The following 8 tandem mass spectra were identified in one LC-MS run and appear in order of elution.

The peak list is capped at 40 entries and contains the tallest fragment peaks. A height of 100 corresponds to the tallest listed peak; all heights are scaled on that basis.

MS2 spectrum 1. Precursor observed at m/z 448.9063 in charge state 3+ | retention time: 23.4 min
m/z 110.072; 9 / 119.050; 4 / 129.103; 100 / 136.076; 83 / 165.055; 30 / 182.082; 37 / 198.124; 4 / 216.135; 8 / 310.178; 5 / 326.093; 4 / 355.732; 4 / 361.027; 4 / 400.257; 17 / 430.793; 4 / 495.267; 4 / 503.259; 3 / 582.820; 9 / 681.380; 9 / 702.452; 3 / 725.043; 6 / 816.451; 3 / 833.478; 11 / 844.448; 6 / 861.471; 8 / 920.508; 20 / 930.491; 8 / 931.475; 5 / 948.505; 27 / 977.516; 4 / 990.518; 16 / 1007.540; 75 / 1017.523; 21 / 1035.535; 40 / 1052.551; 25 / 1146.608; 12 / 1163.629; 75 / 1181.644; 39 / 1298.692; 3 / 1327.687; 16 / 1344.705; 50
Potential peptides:
1. RIRQSGYSSKY (fairly confident)
PTMs: none
Matched intensity: 62%
From protein: Unconventional myosin-IXa (MYO9A, B2RTY4)
Measured neutral mass: 1343.697 Da
Residues the ladder does not order: R1-Y7
Assignments: {"136.076": "imm. Y", "182.082": "y1", "198.124": "int SK-H2O", "216.135": "int SK", "310.178": "y2", "681.380": "b6-NH3", "833.478": "a7", "844.448": "b7-NH3", "861.471": "b7", "920.508": "a8", "930.491": "b8-H2O", "931.475": "b8-NH3", "948.505": "b8", "1007.540": "a9", "1017.523": "b9-H2O", "1035.535": "b9", "1146.608": "b10-NH3", "1163.629": "b10", "1344.705": "precursor"}

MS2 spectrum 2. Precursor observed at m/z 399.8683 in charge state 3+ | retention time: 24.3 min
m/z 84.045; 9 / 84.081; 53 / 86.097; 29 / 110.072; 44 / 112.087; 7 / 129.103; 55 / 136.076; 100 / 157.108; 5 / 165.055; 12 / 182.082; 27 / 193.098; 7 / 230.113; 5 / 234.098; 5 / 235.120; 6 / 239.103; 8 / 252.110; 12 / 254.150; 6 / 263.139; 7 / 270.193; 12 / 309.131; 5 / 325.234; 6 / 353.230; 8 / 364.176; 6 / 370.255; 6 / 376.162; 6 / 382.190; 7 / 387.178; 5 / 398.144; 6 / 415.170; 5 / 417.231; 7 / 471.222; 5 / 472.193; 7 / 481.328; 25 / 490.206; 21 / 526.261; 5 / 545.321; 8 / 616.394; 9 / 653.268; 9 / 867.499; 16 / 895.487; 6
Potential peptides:
1. RLM[+15.9949]KYGGHGY (confident)
PTMs: oxidation on M3
Matched intensity: 67%
From protein: N-acetyltaurine hydrolase (PTER, Q96BW5)
Measured neutral mass: 1196.583 Da
Residues the ladder does not order: R1-L2
Assignments: {"84.081": "imm. K-NH3", "86.097": "imm. L/I", "110.072": "imm. H", "112.087": "imm. R-NH3", "136.076": "imm. Y", "182.082": "y1", "239.103": "y2", "252.110": "int GGH", "270.193": "b2", "309.131": "int GGHG", "353.230": "b3-CH4SO", "376.162": "y3", "415.170": "y4-H2O", "417.231": "b3", "481.328": "b4-CH4SO", "490.206": "y5", "545.321": "b4", "653.268": "y6", "895.487": "b8-CH4SO"}

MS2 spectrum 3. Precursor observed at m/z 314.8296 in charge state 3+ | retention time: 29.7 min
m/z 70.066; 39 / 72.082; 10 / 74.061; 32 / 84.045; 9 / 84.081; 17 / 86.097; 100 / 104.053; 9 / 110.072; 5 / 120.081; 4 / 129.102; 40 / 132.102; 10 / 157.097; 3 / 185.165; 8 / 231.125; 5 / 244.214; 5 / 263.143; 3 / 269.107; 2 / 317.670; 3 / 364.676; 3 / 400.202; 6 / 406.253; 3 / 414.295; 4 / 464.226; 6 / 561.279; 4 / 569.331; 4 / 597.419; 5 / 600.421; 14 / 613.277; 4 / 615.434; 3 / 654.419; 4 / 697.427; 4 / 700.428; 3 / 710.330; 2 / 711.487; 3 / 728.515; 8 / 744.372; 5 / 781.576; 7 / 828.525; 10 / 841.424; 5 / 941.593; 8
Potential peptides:
1. TPSEKHML (confident)
PTMs: none
Matched intensity: 58%
Measured neutral mass: 941.467 Da
Residues the ladder does not order: S3-K5
Assignments: {"70.066": "imm. P", "74.061": "a1", "84.045": "imm. E-H2O", "84.081": "imm. K-NH3", "86.097": "imm. L/I", "104.053": "imm. M", "110.072": "imm. H", "132.102": "y1", "263.143": "y2", "269.107": "int HM", "400.202": "y3", "710.330": "int PSEKHM", "744.372": "y6", "841.424": "y7"}

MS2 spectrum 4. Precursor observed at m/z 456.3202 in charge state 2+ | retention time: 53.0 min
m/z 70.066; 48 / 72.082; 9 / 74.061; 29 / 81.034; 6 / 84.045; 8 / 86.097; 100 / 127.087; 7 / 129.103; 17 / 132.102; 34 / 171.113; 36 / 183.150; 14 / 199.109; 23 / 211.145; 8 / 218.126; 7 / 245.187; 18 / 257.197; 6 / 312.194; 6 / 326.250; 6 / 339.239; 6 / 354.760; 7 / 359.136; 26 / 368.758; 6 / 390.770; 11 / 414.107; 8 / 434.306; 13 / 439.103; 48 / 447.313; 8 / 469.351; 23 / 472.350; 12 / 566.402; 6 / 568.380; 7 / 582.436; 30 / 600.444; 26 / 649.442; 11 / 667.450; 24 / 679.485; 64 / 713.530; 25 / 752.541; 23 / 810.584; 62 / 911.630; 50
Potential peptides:
1. TPLKKVIL (confident)
PTMs: none
Matched intensity: 76%
From protein: DDB1- and CUL4-associated factor 13 (DCAF13, Q9NV06)
Measured neutral mass: 910.626 Da
Residues the ladder does not order: none
Assignments: {"70.066": "imm. P", "72.082": "imm. V", "74.061": "a1", "86.097": "imm. L/I", "132.102": "y1", "171.113": "a2", "183.150": "int PL-CO", "199.109": "b2", "211.145": "int PL", "245.187": "y2", "257.197": "int KK", "312.194": "b3", "339.239": "int PLK", "390.770": "b7^2", "447.313": "precursor-H2O^2", "469.351": "int LKKV", "472.350": "y4", "566.402": "int PLKKV", "568.380": "b5", "600.444": "y5", "649.442": "b6-H2O", "667.450": "b6", "679.485": "int PLKKVI", "713.530": "y6", "810.584": "y7", "911.630": "precursor"}

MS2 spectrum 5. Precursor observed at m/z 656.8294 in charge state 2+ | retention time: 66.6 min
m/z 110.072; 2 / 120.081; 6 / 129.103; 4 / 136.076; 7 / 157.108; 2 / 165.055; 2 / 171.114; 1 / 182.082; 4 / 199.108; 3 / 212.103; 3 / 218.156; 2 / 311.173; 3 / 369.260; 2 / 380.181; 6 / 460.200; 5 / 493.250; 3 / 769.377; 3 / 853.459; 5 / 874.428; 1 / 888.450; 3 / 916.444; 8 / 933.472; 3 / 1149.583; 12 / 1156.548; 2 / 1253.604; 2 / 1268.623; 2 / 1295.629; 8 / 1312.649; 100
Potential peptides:
1. RGMDRGLFPTY (fairly confident)
PTMs: none
Matched intensity: 73%
From protein: Tubby-related protein 3 (TULP3, O75386)
Measured neutral mass: 1311.644 Da
Residues the ladder does not order: G2-D4, R5-F8, P9-T10
Assignments: {"120.081": "imm. F", "136.076": "imm. Y", "182.082": "y1", "380.181": "y3", "460.200": "b4", "769.377": "b7-NH3", "853.459": "y7", "916.444": "b8-NH3", "933.472": "b8", "1156.548": "y10", "1312.649": "precursor"}

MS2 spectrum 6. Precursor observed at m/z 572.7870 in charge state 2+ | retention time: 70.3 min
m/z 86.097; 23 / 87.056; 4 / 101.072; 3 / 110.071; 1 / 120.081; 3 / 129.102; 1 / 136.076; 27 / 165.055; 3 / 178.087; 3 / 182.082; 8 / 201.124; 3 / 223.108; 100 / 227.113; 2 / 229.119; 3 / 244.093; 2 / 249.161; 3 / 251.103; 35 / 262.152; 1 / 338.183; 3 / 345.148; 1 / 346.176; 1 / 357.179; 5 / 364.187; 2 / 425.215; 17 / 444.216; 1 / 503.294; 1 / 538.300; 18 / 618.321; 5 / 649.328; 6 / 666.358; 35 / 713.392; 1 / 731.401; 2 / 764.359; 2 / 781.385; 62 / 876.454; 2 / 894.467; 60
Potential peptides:
1. SYLDQISRY (confident)
PTMs: none
Matched intensity: 93%
From protein: Proteasome activator complex subunit 3 (PSME3, P61289)
Measured neutral mass: 1143.559 Da
Residues the ladder does not order: S1-Y2
Assignments: {"86.097": "imm. L/I", "101.072": "imm. Q", "136.076": "imm. Y", "182.082": "y1", "201.124": "int IS", "223.108": "a2", "229.119": "int LD", "244.093": "int DQ", "251.103": "b2", "338.183": "y2", "346.176": "b3-H2O", "357.179": "int LDQ", "364.187": "b3", "425.215": "y3", "538.300": "y4", "649.328": "y5-NH3", "666.358": "y5", "764.359": "y6-NH3", "781.385": "y6", "876.454": "y7-H2O", "894.467": "y7"}

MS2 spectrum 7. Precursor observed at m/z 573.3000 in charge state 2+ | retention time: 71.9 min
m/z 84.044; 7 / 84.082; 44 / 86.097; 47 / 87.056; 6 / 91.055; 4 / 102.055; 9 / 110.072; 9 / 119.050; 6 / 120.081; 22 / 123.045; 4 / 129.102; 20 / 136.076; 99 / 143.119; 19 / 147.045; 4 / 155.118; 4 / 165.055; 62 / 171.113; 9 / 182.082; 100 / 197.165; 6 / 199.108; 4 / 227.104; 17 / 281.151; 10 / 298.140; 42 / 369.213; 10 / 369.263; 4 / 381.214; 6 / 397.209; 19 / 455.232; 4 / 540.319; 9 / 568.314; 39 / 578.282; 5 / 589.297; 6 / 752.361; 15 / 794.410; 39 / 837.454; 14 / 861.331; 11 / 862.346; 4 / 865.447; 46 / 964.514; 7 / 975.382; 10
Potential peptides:
1. KYYIPEAVY (confident)
PTMs: none
Matched intensity: 74%
From protein: UDP-GlcNAc:betaGal beta-1,3-N-acetylglucosaminyltransferase 9 (B3GNT9, Q6UX72)
Measured neutral mass: 1144.585 Da
Residues the ladder does not order: K1-Y3, P5-E6
Assignments: {"84.044": "imm. E-H2O", "84.082": "imm. K-NH3", "86.097": "imm. L/I", "102.055": "imm. E", "136.076": "imm. Y", "143.119": "int AV-CO", "171.113": "int AV", "182.082": "y1", "199.108": "int PE-CO", "227.104": "int PE", "281.151": "y2", "298.140": "int PEA", "397.209": "int PEAV", "455.232": "b3", "540.319": "a4", "568.314": "b4", "578.282": "y5", "794.410": "b6", "837.454": "a7", "865.447": "b7", "964.514": "b8"}

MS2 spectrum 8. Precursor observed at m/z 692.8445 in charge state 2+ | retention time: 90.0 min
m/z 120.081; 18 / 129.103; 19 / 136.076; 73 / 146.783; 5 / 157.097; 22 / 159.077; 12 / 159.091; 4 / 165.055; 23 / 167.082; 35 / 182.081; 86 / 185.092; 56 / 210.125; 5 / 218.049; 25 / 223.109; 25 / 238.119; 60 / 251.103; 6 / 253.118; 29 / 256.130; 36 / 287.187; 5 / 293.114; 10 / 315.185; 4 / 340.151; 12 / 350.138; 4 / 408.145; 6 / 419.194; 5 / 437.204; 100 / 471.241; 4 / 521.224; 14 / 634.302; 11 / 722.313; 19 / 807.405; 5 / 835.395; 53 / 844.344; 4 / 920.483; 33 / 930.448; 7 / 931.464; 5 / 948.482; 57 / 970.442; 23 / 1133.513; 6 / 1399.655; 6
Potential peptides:
1. KWYEDLIPSAY (confident)
PTMs: none
Matched intensity: 79%
From protein: Small ribosomal subunit protein mS39 (PTCD3, Q96EY7)
Measured neutral mass: 1383.674 Da
Residues the ladder does not order: K1-W2, Y3-D5
Assignments: {"136.076": "imm. Y", "157.097": "int PS-CO", "159.077": "int SA", "159.091": "imm. W", "167.082": "int PS-H2O", "182.081": "y1", "185.092": "int PS", "238.119": "int PSA-H2O", "253.118": "y2", "256.130": "int PSA", "287.187": "a2", "293.114": "int YE", "315.185": "b2", "340.151": "y3", "419.194": "y4-H2O", "437.204": "y4", "521.224": "int YEDL", "722.313": "b5", "807.405": "a6", "835.395": "b6", "920.483": "a7", "931.464": "b7-NH3", "948.482": "b7"}

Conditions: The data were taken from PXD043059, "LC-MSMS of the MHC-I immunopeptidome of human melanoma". The sample was prepared from Homo sapiens. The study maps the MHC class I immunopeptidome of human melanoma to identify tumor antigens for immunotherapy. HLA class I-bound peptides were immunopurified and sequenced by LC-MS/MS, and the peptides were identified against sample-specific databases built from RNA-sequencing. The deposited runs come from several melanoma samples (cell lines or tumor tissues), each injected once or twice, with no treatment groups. The sample: extract: MHC class I immunoprecipitated peptides. Data were acquired on peptides that had not been treated with a protease. Data were collected on orbitrap.